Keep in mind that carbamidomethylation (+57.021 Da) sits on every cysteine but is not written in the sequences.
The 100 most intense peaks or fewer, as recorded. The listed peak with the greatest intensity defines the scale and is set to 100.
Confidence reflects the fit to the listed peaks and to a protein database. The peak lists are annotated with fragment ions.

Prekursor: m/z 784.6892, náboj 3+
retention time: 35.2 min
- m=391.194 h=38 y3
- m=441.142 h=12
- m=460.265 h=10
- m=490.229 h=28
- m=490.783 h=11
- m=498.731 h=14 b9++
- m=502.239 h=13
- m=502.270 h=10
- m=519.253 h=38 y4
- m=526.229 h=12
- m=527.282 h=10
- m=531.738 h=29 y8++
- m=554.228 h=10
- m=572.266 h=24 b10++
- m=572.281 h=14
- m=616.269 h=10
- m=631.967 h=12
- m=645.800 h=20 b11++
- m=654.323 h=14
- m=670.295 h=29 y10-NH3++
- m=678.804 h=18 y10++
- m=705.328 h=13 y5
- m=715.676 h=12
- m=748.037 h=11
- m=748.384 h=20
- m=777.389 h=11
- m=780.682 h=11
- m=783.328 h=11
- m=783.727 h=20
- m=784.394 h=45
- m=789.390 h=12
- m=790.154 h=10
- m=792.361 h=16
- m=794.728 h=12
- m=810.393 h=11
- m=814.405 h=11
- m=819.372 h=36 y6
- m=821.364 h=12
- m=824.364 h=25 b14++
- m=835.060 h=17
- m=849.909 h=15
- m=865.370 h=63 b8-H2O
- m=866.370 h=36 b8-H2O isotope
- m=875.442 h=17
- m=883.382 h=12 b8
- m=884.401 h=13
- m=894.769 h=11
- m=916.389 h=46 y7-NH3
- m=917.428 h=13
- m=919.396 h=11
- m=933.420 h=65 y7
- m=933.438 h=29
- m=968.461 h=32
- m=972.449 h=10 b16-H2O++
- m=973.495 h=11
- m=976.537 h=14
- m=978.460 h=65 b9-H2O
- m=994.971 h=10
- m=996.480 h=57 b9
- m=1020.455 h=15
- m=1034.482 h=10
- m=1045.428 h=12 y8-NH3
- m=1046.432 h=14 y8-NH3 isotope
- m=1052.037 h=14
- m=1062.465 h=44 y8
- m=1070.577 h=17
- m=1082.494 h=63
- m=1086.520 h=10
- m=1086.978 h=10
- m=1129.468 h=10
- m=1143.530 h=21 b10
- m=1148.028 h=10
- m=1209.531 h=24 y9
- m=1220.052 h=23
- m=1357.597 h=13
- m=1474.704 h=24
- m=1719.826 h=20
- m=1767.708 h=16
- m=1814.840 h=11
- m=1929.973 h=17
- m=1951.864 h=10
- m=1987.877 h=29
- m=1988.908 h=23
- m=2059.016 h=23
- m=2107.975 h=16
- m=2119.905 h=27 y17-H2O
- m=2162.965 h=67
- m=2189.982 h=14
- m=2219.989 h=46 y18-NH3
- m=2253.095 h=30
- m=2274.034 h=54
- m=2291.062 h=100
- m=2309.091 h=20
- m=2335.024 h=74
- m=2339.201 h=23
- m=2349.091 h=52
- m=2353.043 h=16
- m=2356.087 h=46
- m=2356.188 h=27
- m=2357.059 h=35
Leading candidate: DVHEDSVTIFFENNWQSER
Chance of being right: 99%
Elemental formula: C103H146N28O36 | Calculated mass: 2351.0455 Da | Bond coverage: 9 of 18 | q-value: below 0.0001 | Protein match: RNA-binding protein FXR2 (Fxr2, Q9WVR4) | Location: 32-50 | Precursor neutral mass: 2351.046 Da | Residues the ladder does not order: D1-T8, S17-R19

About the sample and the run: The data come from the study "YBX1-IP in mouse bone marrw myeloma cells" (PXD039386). Taxon: Mus musculus. Cell lysis, YBX1 immunoprecipitation, SDS-PAGE, in-gel reduction (DTT), alkylation (iodoacetamide) and trypsin digestion, peptide extraction with acetonitrile/formic acid; LC-MS/MS on Q Exactive HF. The sample: material: bone marrow myeloma cells; treatment: immunoprecipitation with anti-YBX1 antibody; extract: YBX1 immunoprecipitate, in-gel trypsin digest. For digestion, trypsin was used. The instrument was Q Exactive HF, and the fragmentation method was CID.